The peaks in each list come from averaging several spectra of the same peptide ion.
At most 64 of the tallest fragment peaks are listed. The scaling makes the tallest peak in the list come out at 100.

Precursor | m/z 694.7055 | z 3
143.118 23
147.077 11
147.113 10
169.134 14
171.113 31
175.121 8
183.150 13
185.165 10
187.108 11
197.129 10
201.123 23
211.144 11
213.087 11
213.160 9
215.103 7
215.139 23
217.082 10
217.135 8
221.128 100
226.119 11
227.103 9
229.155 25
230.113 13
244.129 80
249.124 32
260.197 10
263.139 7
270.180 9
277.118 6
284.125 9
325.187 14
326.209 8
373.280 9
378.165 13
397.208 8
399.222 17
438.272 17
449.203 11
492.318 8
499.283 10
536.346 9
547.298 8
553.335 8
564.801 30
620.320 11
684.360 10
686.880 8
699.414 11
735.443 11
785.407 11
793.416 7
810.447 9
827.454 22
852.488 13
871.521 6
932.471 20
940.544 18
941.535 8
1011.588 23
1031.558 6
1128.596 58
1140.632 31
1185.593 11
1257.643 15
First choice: AVVEVLDVEPVFTHSVWR
Posterior probability: 99%
PTMs: none; Chemical formula: C97H148N24O27; Monoisotopic mass: 2081.0946 Da; Explained intensity: 25%
Peaks accounted for:
143.12	a2
171.11	b2
175.12	y1
270.18	b3
399.22	b4
547.30	y4
564.80	y9^2+
620.32	y10-H2O^2+
684.36	y5
785.41	y6
932.47	y7
1031.56	y8
1128.60	y9
1257.64	y10

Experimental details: The sample was obtained from Escherichia coli. Fragmentation was done with HCD.